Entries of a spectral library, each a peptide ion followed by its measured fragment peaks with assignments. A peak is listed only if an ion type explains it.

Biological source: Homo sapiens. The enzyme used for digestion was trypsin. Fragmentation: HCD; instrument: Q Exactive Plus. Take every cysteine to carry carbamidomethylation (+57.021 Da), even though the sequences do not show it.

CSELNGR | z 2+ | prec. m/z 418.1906
```text
675.341/74% = y6
657.332/10% = y6-H2O
588.309/81% = y5
570.300/18% = y5-H2O
459.267/85% = y4
442.238/5% = y4-NH3
409.183/28% = parent-H2O^2
377.111/16% = b3
359.101/16% = b3-H2O
346.183/52% = y3
329.157/11% = y3-NH3
248.069/29% = b2
232.140/24% = y2
230.059/12% = b2-H2O
220.075/50% = a2
175.119/71% = y1
158.092/13% = y1-NH3
133.043/100% = a1
112.087/15% = R-NH3 immonium
102.055/35% = E immonium
87.056/10% = N immonium
86.097/81% = L/I immonium
84.045/16% = E-H2O immonium
60.045/13% = S immonium
```
Certainty: 0.99

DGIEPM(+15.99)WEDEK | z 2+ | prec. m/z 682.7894
```text
1079.437/23% = y8
1061.421/20% = y8-H2O
1015.432/12% = y8-CH4SO
950.392/100% = y7
886.394/74% = y7-CH4SO
706.303/26% = y5
675.243/19% = internal PM(+15.99)WED
520.226/11% = y4
475.700/38% = y7^2
415.183/11% = b4
391.183/15% = y3
286.140/75% = b3
276.156/26% = y2
268.130/10% = b3-H2O
258.145/65% = a3
173.056/16% = b2
147.113/37% = y1
130.086/22% = y1-NH3
129.102/47% = y1-H2O
102.055/51% = E immonium
```
Certainty: 0.99

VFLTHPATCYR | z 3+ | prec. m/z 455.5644
```text
1005.459/6% = y8
904.410/5% = y7
767.350/100% = y6
750.321/5% = y6-NH3
749.343/1% = y6-H2O
670.298/9% = y5
633.305/7% = y10^2
624.304/1% = y10-H2O^2
599.262/5% = y4
559.773/4% = y9^2
503.232/3% = y8^2
499.268/1% = internal FLTH
498.209/1% = y3
494.224/1% = y8-H2O^2
452.709/14% = y7^2
443.703/11% = y7-H2O^2
384.178/10% = y6^2
375.175/3% = y6-H2O^2
352.197/9% = internal LTH
338.184/1% = y2
334.187/7% = internal LTH-H2O
261.160/5% = internal FL
247.145/6% = b2
239.114/15% = internal TH
235.119/3% = internal HP
233.165/8% = internal FL-CO
221.103/1% = internal TH-H2O
219.149/31% = a2
215.139/2% = internal LT
211.119/7% = internal TH-CO
197.128/5% = internal LT-H2O
187.144/1% = internal LT-CO
175.119/8% = y1
136.076/8% = Y immonium
120.081/73% = F immonium
110.072/65% = H immonium
```
Certainty: 0.99